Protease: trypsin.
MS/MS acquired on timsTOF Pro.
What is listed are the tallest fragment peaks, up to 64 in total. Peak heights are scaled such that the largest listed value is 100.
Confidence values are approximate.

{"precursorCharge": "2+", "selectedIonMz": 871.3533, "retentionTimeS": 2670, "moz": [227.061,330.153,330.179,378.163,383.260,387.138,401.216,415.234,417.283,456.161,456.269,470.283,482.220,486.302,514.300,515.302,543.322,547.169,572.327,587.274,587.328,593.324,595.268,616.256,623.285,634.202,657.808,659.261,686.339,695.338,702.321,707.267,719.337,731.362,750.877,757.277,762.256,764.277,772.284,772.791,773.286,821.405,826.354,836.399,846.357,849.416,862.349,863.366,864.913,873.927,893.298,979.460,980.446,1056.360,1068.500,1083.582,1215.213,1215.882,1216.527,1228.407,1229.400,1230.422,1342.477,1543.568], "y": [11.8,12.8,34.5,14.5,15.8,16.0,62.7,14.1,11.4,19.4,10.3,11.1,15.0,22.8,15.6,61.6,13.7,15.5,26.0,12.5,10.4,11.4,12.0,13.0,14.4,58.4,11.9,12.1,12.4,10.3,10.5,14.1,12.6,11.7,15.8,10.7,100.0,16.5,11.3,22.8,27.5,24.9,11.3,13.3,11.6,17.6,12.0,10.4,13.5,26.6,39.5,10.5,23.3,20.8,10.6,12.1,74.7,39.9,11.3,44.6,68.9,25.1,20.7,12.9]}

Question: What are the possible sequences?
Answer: VVMALGDYMGASC[+57.0215]HAC[+57.0215]
Confidence in the match: 0.99

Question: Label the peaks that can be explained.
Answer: 762.256 (y7) | 401.216 (b4) | 634.202 (y5) | 1228.407 (y11) | 893.298 (y8) | 330.179 (b3) | 980.446 (b9) | 486.302 (a5) | 1056.360 (y9) | 456.161 (int ASC[+57.0215]H) | 849.416 (b8) | 387.138 (y3) | 514.300 (b5) | 547.169 (y4) | 415.234 (int VMAL) | 1543.568 (y14) | 686.339 (b7) | 862.349 (prec-H2O 2+) | 772.284 (y14 2+)

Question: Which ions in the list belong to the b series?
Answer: b3, b4, b5, b7, b8 and b9.

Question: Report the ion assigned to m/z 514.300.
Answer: The identity of the m/z 514.300 peak is b5: the first 5 residues (VVMAL), charge 1+.

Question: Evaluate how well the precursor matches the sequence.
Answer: From the calculated m/z, 871.3619, an error of -9.8 ppm follows.